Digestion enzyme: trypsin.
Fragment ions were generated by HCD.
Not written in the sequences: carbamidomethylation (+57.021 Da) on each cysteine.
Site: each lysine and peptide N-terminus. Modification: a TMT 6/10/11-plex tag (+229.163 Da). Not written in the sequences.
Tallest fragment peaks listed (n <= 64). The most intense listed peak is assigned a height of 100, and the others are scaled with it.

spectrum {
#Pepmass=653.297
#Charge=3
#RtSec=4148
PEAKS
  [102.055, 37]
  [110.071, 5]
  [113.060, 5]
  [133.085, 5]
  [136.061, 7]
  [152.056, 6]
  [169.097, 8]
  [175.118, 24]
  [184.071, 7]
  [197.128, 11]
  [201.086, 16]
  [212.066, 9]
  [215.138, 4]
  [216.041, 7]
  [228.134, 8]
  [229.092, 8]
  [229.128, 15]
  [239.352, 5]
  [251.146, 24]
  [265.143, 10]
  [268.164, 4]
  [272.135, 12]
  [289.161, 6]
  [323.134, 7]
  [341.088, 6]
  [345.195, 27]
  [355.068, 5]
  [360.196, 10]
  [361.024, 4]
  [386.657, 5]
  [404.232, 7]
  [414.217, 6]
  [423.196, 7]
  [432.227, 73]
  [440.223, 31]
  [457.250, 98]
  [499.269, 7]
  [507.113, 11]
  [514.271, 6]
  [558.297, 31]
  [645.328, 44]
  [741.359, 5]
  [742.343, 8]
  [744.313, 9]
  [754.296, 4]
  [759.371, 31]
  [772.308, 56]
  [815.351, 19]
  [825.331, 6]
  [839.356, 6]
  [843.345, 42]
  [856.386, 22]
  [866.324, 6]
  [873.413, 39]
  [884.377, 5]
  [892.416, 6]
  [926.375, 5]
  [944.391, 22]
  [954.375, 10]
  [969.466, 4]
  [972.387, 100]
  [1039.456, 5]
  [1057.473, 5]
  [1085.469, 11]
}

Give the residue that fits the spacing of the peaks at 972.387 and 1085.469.
A residue mass of 113.084, that of leucine or isoleucine (L/I), matches the observed gap of 113.082.

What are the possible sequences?
DSPY[Phospho]AEINNSTPANR (secure)

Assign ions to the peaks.
972.387 = b6; 457.250 = y4; 432.227 = b2; 772.308 = b4; 645.328 = y6; 843.345 = b5; 873.413 = y8; 102.055 = Imm-E; 440.223 = y4-NH3; 759.371 = y7; 558.297 = y5; 345.195 = b1; 175.118 = y1; 856.386 = y8-NH3; 944.391 = a6; 815.351 = a5; 201.086 = AE internal; 229.128 = y4 2+; 272.135 = y2-NH3; 1085.469 = b7; 360.196 = y3; 954.375 = b6-H2O; 744.313 = a4; 228.134 = IN internal; 229.092 = NN internal; 169.097 = PA internal; 742.343 = y7-NH3; 404.232 = a2; 216.041 = Imm-Y(ph); 289.161 = y2; 414.217 = b2-H2O; 825.331 = b5-H2O; 341.088 = PY[Phospho] internal; 741.359 = y7-H2O; 1057.473 = a7; 754.296 = b4-H2O; 969.466 = y9-NH3

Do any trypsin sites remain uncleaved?
Zero.

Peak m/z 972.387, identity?
That peak, m/z 972.387, is b6: the first 6 residues (DSPYAE), charge 1+.

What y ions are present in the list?
y1, y2, y3, y4, y5, y6, y7 and y8.

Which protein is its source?
Multiple epidermal growth factor-like domains protein 10 (Megf10, Q6DIB5), residues 1058 to 1072.